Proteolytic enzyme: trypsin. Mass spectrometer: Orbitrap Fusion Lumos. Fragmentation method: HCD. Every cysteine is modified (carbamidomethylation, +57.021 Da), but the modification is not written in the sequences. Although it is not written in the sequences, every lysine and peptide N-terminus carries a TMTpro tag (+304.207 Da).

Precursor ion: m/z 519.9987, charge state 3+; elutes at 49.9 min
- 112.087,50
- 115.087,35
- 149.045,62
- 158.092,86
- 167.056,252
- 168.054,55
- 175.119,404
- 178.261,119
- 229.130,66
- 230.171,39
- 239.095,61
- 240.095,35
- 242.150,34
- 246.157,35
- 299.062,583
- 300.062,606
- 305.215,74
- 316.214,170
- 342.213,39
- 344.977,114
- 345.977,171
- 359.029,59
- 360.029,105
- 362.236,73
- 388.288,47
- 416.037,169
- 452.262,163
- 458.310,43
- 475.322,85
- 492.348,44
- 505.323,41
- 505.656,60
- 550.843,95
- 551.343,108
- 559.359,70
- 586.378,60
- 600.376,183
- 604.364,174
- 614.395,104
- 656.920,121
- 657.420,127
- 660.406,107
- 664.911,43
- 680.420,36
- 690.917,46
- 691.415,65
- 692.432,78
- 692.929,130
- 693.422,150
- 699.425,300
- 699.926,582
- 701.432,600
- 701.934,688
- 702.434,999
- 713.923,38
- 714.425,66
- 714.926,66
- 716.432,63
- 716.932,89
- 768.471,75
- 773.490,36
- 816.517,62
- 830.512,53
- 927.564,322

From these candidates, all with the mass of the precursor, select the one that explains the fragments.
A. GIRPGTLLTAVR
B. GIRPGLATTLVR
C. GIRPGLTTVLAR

C (GIRPGLTTVLAR). Number of matched b and y ions: 9 for A, 9 for B and 15 for C.

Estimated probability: 0.99
Assignments: imm. R-17 at 112.087, y1-17 at 158.092, y1 at 175.119, y2-17 at 229.130, y2 at 246.157, tag ion at 305.215, b3(2+) at 316.214, y3-17 at 342.213, b1 at 362.236, y4 at 458.310, b2 at 475.322, b8(2+) at 550.843, b8(2+) isotope at 551.343, y5 at 559.359, b9(2+) at 600.376, b3-17 at 614.395, b10(2+) at 656.920, b10(2+) isotope at 657.420, y6 at 660.406, b11(2+) at 692.432, b11(2+) isotope at 692.929, b5-17 at 768.471, y7 at 773.490, y8 at 830.512, y9 at 927.564